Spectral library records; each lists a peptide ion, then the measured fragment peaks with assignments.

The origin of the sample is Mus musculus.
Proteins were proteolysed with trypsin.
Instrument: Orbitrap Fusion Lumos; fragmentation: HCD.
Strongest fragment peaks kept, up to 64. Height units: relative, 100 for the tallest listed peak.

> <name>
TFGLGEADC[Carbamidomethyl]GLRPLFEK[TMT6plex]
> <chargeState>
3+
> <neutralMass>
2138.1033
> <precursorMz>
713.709
peak,m/z,Abund,annotation
1,120.081,46,imm(F)
2,143.118,9,
3,175.119,8,
4,178.203,41,
5,183.149,7,
6,207.113,7,
7,211.144,7,
8,221.128,100,a2
9,227.103,7,
10,230.170,18,intact tag
11,249.123,26,b2
12,288.135,6,b3-H2O
13,306.145,34,b3
14,326.171,7,
15,376.276,13,y1
16,505.319,10,y2
17,511.795,7,
18,573.300,35,
19,586.340,8,
20,595.371,7,
21,610.845,6,
22,611.347,9,
23,624.843,25,
24,625.345,36,
25,652.387,8,y3
26,653.385,10,
27,660.380,9,
28,660.882,15,
29,674.379,18,
30,674.881,63,y9^2
31,675.385,77,y9^2 13C
32,699.425,11,
33,732.397,9,y10^2
34,732.900,10,y10^2 13C
35,767.917,14,y11^2
36,768.418,33,
37,779.446,9,
38,779.947,12,
39,788.391,6,
40,798.493,14,
41,823.933,6,
42,832.939,14,
43,845.411,14,
44,860.949,26,y13^2
45,861.450,84,
46,862.524,29,y5
47,867.514,10,
48,885.524,17,
49,886.528,17,
50,917.992,16,
51,946.001,12,y15^2
52,946.503,71,
53,947.462,9,
54,995.592,7,
55,1022.583,11,
56,1023.587,12,
57,1094.530,6,
58,1191.635,8,
59,1194.643,9,
60,1534.741,6,
61,1563.763,11,
62,1566.774,11,
63,1733.870,11,
64,1736.873,9,
Estimated confidence: very high